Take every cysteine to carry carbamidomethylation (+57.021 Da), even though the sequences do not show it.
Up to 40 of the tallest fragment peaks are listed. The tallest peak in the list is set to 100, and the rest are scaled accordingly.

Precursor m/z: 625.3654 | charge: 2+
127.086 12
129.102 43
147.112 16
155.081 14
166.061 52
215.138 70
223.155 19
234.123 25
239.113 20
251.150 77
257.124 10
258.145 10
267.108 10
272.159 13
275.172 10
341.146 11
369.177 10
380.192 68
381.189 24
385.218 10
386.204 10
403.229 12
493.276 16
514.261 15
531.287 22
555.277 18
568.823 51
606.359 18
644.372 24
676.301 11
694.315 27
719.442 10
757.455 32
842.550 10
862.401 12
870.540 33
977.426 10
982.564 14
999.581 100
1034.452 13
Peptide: IHEILLQQQK - 0.99
Formula: C56H96N16O16; Theoretical neutral mass: 1248.7190 Da; Precursor mass error: -2.2 ppm; Backbone bonds with an ion: 9 of 9; Neutral mass: 1248.716 Da
Peak annotations:
999.581: y8
251.150: b2
380.192: b3
568.823: y9(2+)
129.102: y1-H2O
870.540: y7
757.455: y6
644.372: y5
531.287: y4
239.113: int(HE-CO)
223.155: a2
606.359: b5
493.276: b4
147.112: y1
514.261: y4-NH3
982.564: y8-NH3
403.229: y3
719.442: b6
258.145: y2-NH3
267.108: int(HE)
385.218: y3-H2O
275.172: y2
386.204: y3-NH3
257.124: int(QQ)

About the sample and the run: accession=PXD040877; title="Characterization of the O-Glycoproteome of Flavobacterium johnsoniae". Source species: Flavobacterium johnsoniae UW101. Conditions of this sample: strain: UW101; extract: SDS-PAGE gel bands, trypsin digest. The proteins had been digested by trypsin. Mass spectrometer: Orbitrap Fusion Lumos.